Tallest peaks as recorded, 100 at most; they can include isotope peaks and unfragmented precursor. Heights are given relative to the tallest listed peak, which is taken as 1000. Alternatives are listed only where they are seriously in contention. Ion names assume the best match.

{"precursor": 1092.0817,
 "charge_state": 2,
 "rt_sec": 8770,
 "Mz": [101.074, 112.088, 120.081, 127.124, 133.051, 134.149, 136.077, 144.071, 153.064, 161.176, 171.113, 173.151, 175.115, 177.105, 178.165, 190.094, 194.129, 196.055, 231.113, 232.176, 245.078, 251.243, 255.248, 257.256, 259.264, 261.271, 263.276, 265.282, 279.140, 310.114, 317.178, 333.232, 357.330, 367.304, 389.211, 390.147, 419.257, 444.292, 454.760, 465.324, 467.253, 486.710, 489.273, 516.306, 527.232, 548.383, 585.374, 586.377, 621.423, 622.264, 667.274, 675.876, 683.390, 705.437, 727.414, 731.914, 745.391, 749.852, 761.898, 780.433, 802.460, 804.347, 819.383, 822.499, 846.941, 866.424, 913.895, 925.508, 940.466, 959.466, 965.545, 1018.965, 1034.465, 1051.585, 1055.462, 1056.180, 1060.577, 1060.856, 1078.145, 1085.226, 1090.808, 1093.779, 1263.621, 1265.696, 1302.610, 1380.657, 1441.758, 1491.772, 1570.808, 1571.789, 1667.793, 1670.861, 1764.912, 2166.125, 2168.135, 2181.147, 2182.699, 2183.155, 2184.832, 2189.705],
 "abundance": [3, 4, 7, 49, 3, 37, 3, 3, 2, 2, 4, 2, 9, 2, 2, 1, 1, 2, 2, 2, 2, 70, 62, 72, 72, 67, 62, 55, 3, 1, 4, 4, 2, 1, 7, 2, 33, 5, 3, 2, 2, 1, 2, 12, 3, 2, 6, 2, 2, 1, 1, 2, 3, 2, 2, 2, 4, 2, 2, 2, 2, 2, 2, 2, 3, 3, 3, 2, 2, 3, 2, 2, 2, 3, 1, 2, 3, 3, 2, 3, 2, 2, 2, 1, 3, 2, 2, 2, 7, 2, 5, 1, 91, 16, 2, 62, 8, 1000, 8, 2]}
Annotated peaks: 112.09 -> immonium R-NH3; 120.08 -> immonium F; 127.12 -> reporter ion; 134.15 -> reporter ion; 419.26 -> b1; 444.29 -> y4; 516.31 -> b2; 585.37 -> a3; 586.38 -> a3 isotope; 745.39 -> y6; 1263.62 -> y10; 1570.81 -> y13; 1764.91 -> y15; 2183.16 -> p
Assignment: [TMTpro]-NPPPPINFQEWDGLVR (confidence 60%); or other (confidence 40%)

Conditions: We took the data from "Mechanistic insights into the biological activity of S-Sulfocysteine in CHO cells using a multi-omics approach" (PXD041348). The sample was taken from Cricetulus griseus. The sample: run type: fraction series; strain: CHO-K1 GS; material: cells; extract: tryptic peptides, high pH reversed-phase fraction; fraction: fraction 3. Cleavage enzyme: trypsin. Instrument for these spectra: timsTOF Pro.